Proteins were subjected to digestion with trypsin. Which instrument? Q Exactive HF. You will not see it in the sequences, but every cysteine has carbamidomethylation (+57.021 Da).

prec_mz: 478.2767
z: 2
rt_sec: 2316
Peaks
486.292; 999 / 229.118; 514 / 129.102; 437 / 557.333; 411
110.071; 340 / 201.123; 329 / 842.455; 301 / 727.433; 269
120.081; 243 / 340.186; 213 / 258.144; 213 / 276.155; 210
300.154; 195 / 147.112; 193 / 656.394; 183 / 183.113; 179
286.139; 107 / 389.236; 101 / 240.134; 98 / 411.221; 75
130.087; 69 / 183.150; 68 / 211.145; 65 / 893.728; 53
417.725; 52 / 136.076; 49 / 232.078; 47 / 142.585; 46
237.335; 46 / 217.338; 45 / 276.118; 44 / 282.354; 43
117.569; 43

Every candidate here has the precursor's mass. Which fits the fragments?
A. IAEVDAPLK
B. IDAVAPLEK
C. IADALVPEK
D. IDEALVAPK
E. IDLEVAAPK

Answer: B
A count of matched b and y ions gives 2 for A, 10 for B, 5 for C, 4 for D and 4 for E.

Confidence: very strong, 99%
Annotation:
| m/z | ion |
|---|---|
| 129.102 | y1-H2O |
| 130.087 | y1-NH3 |
| 147.112 | y1 |
| 183.150 | int. PL-CO |
| 201.123 | a2 |
| 211.145 | int. PL |
| 229.118 | b2 |
| 258.144 | y2-H2O |
| 276.155 | y2 |
| 286.139 | int. DAV |
| 300.154 | b3 |
| 340.186 | int. PLE |
| 389.236 | y3 |
| 411.221 | int. APLE |
| 486.292 | y4 |
| 557.333 | y5 |
| 656.394 | y6 |
| 727.433 | y7 |
| 842.455 | y8 |